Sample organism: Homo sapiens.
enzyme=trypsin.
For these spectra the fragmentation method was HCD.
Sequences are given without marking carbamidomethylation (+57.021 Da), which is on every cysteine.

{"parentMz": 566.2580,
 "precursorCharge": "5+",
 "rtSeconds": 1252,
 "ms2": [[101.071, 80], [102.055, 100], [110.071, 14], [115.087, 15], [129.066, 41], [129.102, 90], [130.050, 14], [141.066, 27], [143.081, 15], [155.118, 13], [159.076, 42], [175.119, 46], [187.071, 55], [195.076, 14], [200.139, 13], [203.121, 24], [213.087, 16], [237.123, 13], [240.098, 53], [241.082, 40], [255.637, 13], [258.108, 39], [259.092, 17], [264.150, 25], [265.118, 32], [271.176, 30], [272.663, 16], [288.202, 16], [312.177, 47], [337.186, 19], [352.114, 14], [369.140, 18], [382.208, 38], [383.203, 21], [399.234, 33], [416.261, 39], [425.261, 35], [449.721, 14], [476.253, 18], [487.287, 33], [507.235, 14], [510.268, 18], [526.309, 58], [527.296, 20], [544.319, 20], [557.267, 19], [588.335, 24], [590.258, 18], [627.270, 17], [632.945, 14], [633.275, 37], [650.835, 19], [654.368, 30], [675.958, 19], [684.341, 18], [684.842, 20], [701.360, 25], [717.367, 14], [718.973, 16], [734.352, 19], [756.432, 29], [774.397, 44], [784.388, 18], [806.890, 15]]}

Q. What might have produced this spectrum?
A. KAAQQQEEQEEKEEEDDEQTLHR, confident

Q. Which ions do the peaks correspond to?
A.
y1 175.119
y2 312.177
y3 425.261
y4 526.309
y5 654.368
y7(2+) 449.721
y8(2+) 507.235
b2 200.139
b3 271.176
b4 399.234
b5 527.296
b5(2+) 264.150
b7 784.388
y6-H2O(2+) 383.203
y10-H2O(2+) 627.270
b4-NH3 382.208
b5-NH3 510.268
b5-NH3(2+) 255.637
immonium Q 101.071
immonium E 102.055
immonium H 110.071

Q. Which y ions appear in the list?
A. y1, y2, y3, y4, y5, y7 and y8.